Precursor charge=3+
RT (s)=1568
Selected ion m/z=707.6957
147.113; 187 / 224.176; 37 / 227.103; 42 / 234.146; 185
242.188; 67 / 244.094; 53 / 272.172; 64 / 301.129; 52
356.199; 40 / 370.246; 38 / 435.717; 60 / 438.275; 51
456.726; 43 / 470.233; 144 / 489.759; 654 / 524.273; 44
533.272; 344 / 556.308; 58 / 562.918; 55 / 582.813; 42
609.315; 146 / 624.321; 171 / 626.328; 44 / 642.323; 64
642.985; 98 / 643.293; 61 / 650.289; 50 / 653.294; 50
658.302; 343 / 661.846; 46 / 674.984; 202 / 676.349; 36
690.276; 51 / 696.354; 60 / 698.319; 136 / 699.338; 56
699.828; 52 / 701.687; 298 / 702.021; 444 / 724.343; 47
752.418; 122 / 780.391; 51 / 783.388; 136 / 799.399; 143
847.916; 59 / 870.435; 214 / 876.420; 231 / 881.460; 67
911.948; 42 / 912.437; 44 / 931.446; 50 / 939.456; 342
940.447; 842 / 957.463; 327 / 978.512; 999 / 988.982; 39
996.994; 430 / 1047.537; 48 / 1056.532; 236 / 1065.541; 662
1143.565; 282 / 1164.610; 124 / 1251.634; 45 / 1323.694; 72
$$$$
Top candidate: KLGAGEGGEASVSPEKTSTTSK, probability 99%
Calculated mass: 2120.0597 Da
Precursor mass error: +2.6 ppm
Backbone bonds with an ion: 16 of 21
Protein: Treacle protein (TCOF1, Q13428)
Location: 1366-1387
Organism: Homo sapiens
Measured neutral mass: 2120.065 Da
Order taken from the database: G7-E9, T17-T20
Fragment assignments:
y9 978.512
y20²⁺ 940.447
y10 1065.541
y9²⁺ 489.759
precursor-NH3³⁺ 702.021
y21²⁺ 996.994
y10²⁺ 533.272
b11-H2O 939.456
b11 957.463
precursor-H2O³⁺ 701.687
b13 1143.565
b12 1056.532
y18²⁺ 876.420
b10 870.435
y1 147.113
y2 234.146
y6 624.321
b11-H2O²⁺ 470.233
b9 799.399
y16²⁺ 783.388
y11 1164.610
y7 752.418
y8 881.460
b2 242.188
b10²⁺ 435.717
y17²⁺ 847.916
b6 556.308
int(GEG) 244.094
y20-H2O²⁺ 931.446
y10-H2O 1047.537
y13²⁺ 661.846
y12 1251.634
y10-H2O²⁺ 524.273
y12²⁺ 626.328
int(PE) 227.103
y11²⁺ 582.813
y19²⁺ 911.948
b4 370.246
b2-H2O 224.176

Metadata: The biological material was derived from Homo sapiens. The protein sample was treated with trypsin for digestion. The fragmentation method was HCD.